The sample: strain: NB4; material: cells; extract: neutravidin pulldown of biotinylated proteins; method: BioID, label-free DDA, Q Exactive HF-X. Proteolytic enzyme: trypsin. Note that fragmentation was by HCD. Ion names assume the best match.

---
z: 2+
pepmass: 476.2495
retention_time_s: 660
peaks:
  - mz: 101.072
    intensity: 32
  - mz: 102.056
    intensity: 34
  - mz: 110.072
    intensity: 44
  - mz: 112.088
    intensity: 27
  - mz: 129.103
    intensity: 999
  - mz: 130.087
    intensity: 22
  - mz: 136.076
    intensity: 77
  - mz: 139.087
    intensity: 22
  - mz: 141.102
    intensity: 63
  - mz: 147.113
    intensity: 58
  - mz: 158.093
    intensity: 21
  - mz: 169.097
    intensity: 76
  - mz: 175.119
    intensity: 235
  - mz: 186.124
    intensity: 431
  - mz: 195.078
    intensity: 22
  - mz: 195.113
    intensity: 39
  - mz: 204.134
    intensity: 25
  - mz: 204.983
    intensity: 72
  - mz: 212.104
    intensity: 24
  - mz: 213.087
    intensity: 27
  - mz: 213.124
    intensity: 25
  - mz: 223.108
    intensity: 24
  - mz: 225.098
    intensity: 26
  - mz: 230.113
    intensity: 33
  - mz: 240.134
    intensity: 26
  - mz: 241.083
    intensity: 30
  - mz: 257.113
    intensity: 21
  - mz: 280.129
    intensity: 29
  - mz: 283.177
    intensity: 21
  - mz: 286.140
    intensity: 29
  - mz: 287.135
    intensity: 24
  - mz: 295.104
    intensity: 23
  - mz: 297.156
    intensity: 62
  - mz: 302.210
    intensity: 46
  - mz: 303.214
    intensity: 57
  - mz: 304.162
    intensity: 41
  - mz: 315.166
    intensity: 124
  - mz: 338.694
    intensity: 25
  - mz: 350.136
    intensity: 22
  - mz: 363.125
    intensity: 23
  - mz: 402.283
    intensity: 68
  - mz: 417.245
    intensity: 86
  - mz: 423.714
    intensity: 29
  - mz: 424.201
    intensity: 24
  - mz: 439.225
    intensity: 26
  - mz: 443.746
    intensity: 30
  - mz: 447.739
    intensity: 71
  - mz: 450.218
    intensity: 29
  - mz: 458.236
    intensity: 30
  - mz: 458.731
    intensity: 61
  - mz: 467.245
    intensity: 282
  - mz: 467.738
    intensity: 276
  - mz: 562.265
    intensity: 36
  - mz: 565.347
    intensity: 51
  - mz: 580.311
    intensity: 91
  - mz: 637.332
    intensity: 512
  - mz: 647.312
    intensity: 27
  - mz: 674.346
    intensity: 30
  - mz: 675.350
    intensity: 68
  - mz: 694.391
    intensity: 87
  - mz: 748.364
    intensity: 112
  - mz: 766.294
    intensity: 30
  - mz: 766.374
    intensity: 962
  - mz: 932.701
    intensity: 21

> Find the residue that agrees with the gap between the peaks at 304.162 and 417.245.
Gap 113.083: leucine or isoleucine (L/I), residue mass 113.084.

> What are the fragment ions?
102.056 immonium E; 112.088 immonium R-NH3; 136.076 immonium Y; 158.093 y1-NH3; 169.097 b2-NH3; 175.119 y1; 186.124 b2; 287.135 y2-NH3; 297.156 b3-H2O; 304.162 y2; 315.166 b3; 350.136 internal-EGY; 417.245 y3; 439.225 y7-NH3^2+; 447.739 y7^2+; 467.245 prec-H2O^2+; 467.738 prec-NH3^2+; 580.311 y4; 637.332 y5; 748.364 y6-H2O; 766.374 y6

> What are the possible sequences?
GKEGYIER
How sure: 0.99

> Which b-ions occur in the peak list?
b2 and b3.

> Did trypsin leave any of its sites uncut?
Missed after K2; count 1.

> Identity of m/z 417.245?
The ion y3 accounts for m/z 417.245: the last 3 residues (IER), charge 1+.